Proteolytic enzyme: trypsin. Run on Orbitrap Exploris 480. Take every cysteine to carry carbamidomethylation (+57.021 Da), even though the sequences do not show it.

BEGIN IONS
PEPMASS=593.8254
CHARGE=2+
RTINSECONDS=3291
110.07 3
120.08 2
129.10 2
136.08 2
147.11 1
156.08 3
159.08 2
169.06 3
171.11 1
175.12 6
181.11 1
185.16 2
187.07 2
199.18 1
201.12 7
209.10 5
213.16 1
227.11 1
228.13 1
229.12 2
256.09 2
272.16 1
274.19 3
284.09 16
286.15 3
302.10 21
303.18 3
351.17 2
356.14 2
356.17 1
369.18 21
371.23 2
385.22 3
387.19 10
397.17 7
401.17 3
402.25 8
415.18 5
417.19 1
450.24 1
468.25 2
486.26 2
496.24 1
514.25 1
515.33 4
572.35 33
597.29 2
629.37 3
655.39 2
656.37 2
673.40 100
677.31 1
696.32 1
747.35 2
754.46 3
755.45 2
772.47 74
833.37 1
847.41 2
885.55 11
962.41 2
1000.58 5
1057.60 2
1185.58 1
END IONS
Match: EGDIVTGIVQR
Estimated confidence: 0.99
PTMs: none
Chemical formula: C50H87N15O18
Explained intensity: 83%
Backbone bonds with an ion: 10 of 10
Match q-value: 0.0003
Order not shown by the fragments: none
Explained peaks: 175.12 -> y1+ +R, 303.18 -> y2+ +Q, 402.25 -> y3+ +V, 515.33 -> y4+ +I, 572.35 -> y5+ +G, 673.40 -> y6+ +T, 772.47 -> y7+ +V, 885.55 -> y8+ +I, 1000.58 -> y9+ +D, 1057.60 -> y10+ +G, 187.07 -> b2+ +EG, 302.10 -> b3+ +D, 415.18 -> b4+ +I, 514.25 -> b5+ +V, 286.15 -> y2-NH3+, 385.22 -> y3-NH3+, 655.39 -> y6-H2O+, 656.37 -> y6-NH3+, 754.46 -> y7-H2O+, 169.06 -> b2-H2O+, 284.09 -> b3-H2O+, 397.17 -> b4-H2O+, 496.24 -> b5-H2O+, 597.29 -> b6-H2O+, 159.08 -> a2+, 387.19 -> a4+, 486.26 -> a5+, 171.11 -> internal GI, 185.16 -> internal IV-CO, 201.12 -> internal VT, 213.16 -> internal IV, 228.13 -> internal VQ, 229.12 -> internal DI, 272.16 -> internal TGI, 371.23 -> internal IVTG